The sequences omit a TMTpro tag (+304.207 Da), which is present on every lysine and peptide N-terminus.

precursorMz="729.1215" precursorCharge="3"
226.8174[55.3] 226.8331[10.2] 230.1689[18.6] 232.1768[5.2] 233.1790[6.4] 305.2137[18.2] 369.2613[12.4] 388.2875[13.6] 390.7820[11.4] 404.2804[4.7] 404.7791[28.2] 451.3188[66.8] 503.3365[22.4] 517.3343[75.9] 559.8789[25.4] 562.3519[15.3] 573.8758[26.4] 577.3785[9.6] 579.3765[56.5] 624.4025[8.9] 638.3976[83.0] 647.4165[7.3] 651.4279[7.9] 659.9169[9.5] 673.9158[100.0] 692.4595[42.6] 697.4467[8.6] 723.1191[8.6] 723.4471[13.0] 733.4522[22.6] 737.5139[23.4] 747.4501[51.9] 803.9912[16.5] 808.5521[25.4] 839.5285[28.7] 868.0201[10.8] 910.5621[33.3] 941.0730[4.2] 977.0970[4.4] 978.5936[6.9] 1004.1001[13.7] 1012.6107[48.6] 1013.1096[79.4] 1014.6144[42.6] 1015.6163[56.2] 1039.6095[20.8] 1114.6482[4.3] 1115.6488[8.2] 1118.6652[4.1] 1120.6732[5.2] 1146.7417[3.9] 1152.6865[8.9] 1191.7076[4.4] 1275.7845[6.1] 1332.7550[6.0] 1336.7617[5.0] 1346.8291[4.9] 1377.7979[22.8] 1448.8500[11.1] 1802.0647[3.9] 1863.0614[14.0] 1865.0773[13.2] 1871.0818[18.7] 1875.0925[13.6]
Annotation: 305.2137 = tag ion | 369.2613 = b1²⁺ | 404.7791 = b2²⁺ | 451.3188 = y1 | 517.3343 = b4²⁺ | 562.3519 = y2-NH3 | 573.8758 = b5²⁺ | 579.3765 = y2 | 638.3976 = b6²⁺ | 673.9158 = b7²⁺ | 692.4595 = y3 | 723.1191 = parent-H2O³⁺ | 723.4471 = parent-NH3³⁺ | 737.5139 = b1 | 747.4501 = b8²⁺ | 803.9912 = b9²⁺ | 808.5521 = b2 | 839.5285 = y4 | 868.0201 = b10²⁺ | 910.5621 = y5 | 1039.6095 = y6 | 1146.7417 = b5 | 1152.6865 = y7 | 1275.7845 = b6 | 1346.8291 = b7 | 1377.7979 = y9 | 1448.8500 = y10
Proposed sequence: KAPQIEAFLQK, very strong
Precursor mass error: -1.2 ppm | Taxon: Bdellovibrio bacteriovorus | Measured neutral mass: 2184.343 Da | Residues whose order the peaks leave open: P3-Q4

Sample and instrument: The sample originates from Bdellovibrio bacteriovorus HD100. Experimental condition: strain: HD100 and K-12 MG1655; material: cell pellet; genotype: wild type; medium: Ca/HEPES buffer. The proteins underwent trypsin digestion. Spectra were acquired on Orbitrap Fusion Lumos.